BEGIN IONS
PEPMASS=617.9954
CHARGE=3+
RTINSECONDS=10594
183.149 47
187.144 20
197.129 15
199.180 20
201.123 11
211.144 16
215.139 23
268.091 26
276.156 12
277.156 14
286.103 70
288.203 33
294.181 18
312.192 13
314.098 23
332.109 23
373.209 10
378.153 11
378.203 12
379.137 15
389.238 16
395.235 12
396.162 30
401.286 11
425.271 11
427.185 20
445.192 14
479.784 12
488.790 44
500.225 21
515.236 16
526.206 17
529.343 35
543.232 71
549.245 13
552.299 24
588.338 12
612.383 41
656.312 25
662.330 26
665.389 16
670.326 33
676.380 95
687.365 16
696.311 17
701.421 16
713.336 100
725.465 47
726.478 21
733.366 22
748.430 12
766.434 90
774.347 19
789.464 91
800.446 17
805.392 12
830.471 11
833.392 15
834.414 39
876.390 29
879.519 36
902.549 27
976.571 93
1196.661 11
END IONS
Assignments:
* 276.156 = y2
* 389.238 = y3
* 552.299 = y4
* 665.389 = y5
* 766.434 = y6
* 879.519 = y7
* 976.571 = y8
* 488.790 = y8++
* 1196.661 = y10
* 396.162 = b3
* 543.232 = b4
* 656.312 = b5
* 713.336 = b6
* 748.430 = y6-H2O
* 479.784 = y8-H2O++
* 378.153 = b3-H2O
* 379.137 = b3-NH3
* 526.206 = b4-NH3
* 696.311 = b6-NH3
* 515.236 = a4
* 294.181 = internal PIT-H2O
* 312.192 = internal PIT
* 378.203 = internal TLY
* 588.338 = internal PITLY
* 701.421 = internal PITLYL
Candidates, best first:
1. [+43.0058]-HSQFLGYPITLYLEK [50%]
2. [+43.0058]-HSQFIGYPITLYLEK [50%]

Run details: The biological source of the sample is Homo sapiens. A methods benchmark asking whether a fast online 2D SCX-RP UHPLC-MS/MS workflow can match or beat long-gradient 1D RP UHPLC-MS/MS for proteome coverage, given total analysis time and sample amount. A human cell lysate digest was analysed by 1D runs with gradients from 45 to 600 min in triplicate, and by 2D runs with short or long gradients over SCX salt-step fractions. Recorded for this sample: material: cell lysate tryptic digest; method: 1D RP UHPLC-MS/MS, 240 min gradient. Protease: trypsin. The method of fragmentation was HCD.